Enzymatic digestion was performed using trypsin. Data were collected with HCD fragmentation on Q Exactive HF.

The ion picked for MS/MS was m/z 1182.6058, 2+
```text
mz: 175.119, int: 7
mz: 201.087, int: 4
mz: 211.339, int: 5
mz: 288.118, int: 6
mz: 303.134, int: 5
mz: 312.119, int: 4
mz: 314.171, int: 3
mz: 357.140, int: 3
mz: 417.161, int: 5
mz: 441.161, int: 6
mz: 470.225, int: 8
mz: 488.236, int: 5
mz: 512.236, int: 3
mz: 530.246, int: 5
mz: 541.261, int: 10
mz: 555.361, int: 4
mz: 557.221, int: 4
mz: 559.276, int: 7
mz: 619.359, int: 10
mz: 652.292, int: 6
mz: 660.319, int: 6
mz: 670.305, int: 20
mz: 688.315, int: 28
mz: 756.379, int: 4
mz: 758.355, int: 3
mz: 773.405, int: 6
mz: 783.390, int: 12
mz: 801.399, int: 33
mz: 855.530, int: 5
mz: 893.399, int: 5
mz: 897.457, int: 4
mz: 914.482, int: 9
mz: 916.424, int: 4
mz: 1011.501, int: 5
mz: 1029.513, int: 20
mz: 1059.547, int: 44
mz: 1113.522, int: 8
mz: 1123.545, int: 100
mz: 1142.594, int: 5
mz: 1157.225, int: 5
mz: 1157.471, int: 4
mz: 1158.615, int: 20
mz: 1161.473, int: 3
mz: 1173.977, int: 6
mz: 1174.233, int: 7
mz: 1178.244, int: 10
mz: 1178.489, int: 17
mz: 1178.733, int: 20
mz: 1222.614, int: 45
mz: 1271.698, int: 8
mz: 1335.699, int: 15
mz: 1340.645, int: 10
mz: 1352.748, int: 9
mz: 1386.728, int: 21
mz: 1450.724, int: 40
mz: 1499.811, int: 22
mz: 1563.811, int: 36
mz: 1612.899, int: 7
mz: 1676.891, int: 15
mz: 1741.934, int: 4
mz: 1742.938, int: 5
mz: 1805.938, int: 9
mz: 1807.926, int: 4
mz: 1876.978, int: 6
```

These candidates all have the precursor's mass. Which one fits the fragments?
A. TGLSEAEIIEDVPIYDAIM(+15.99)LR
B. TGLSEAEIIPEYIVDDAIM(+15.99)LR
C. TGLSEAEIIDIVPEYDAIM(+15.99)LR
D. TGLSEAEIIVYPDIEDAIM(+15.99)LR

Selected: C, TGLSEAEIIDIVPEYDAIM(+15.99)LR. Matched b and y ions per candidate: 13 for A, 12 for B, 18 for C and 12 for D.

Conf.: very high
Annotation: 175.12 y1, 201.09 int EA, 288.12 int SEA, 314.17 int AEI, 417.16 int SEAE, 470.23 b5-H2O, 488.24 b5, 541.26 b6-H2O, 555.36 y5-CH4SO, 559.28 b6, 619.36 y5, 660.32 a7, 670.31 b7-H2O, 688.32 b7, 773.41 y13-H2O^2, 783.39 b8-H2O, 801.40 b8, 897.46 y7, 914.48 b9, 1011.50 b10-H2O, 1029.51 b10, 1059.55 y9-CH4SO, 1123.55 y9, 1142.59 b11, 1158.62 y10-CH4SO, 1222.61 y10, 1271.70 y11-CH4SO, 1335.70 y11, 1386.73 y12-CH4SO, 1450.72 y12, 1499.81 y13-CH4SO, 1563.81 y13, 1612.90 y14-CH4SO, 1676.89 y14, 1741.93 y15-CH4SO, 1742.94 y15-CH4SO+i, 1805.94 y15, 1876.98 y16